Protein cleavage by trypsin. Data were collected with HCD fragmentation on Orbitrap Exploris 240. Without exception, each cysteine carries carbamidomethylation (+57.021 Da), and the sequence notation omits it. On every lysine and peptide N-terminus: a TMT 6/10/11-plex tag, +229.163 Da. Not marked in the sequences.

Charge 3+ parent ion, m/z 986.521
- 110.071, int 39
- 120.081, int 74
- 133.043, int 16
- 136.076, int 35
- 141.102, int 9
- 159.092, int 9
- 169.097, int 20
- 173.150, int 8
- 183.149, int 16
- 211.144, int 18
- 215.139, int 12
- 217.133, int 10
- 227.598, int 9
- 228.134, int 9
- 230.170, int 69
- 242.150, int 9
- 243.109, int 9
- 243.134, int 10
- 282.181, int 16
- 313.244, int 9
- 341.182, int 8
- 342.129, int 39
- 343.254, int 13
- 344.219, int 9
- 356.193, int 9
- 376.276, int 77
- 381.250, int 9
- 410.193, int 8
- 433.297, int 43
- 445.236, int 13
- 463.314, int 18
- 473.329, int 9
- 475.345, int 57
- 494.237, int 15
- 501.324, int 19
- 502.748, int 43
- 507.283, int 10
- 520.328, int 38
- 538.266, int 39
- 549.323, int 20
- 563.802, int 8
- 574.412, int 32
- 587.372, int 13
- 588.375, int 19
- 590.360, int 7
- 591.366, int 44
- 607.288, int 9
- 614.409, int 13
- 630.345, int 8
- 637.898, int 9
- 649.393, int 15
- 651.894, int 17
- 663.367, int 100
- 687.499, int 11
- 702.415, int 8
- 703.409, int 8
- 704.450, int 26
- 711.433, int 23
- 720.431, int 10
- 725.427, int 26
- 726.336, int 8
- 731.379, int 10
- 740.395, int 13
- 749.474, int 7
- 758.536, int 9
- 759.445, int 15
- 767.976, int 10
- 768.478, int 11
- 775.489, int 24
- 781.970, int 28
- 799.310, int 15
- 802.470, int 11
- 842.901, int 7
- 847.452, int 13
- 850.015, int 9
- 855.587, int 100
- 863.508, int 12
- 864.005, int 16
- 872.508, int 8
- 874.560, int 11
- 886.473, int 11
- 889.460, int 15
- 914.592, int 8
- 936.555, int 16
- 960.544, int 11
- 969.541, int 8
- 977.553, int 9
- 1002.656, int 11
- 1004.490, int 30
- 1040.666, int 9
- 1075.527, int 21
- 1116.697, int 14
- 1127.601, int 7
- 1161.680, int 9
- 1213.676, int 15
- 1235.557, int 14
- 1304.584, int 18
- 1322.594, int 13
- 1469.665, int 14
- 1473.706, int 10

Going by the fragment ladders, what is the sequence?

Precursor m/z 986.521 at 3+ works out to 2956.541 Da neutral mass.

Reading from the C-terminal end, the y series starts at water plus a proton (19.018):
y1 376.276: +357.258 = K(+229.16)
y2 475.345: +99.069 = V
y3 574.412: +99.067 = V
y4 687.499: +113.087 = L/I
y5 758.536: +71.037 = A
y6 855.587: +97.051 = P
y7 1002.656: +147.069 = F
y8 1116.697: +114.041 = N
Last y ion to MH+: 1840.85 = a gap (residues unknown)

b series, N-terminal residue first, counted from a proton (1.007):
b? 549.323: +548.316 = a gap, perhaps R + Y, after taking off the terminal +229.16
b? 663.367: +114.044 = N
b? 889.460: +226.093 = a gap, perhaps E + P
b? 1004.490: +115.030 = D
b? 1075.527: +71.037 = A
b? 1235.557: +160.030 = C(+57.02)
b? 1322.594: +87.037 = S
b? 1469.665: +147.071 = F

Joining the ladders at b 1469.665 and y 1116.697: 372.19 = a gap (residues unknown)

The steps fix <gap 548.316>N<gap 226.093>DACSF<gap 372.19>NFPALVVK, where a mass stands for residues that they leave open. L is written for L/I.

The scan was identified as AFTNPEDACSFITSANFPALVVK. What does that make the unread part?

548.316: [TMT6plex]-AFT, 548.316 by calculation
226.093: PE, 226.095 by calculation
372.19: ITSA, 372.201 by calculation
The whole peptide comes to 2956.541 Da, against 2956.541 measured.

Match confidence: very high, 99%
Labelled peaks: 855.59: y6 | 663.37: b4 | 376.28: y1 | 120.08: imm(F) | 230.17: whole tag | 475.35: y2 | 342.13: internal PED | 574.41: y3 | 1004.49: b7 | 1075.53: b8 | 549.32: b3 | 1304.58: b10-H2O | 133.04: imm(C(cam)) | 282.18: internal PAL | 889.46: b6 | 1235.56: b9 | 1469.67: b11 | 1116.70: y8 | 1322.59: b10 | 1002.66: y7 | 687.50: y4 | 758.54: y5 | 381.25: internal PALV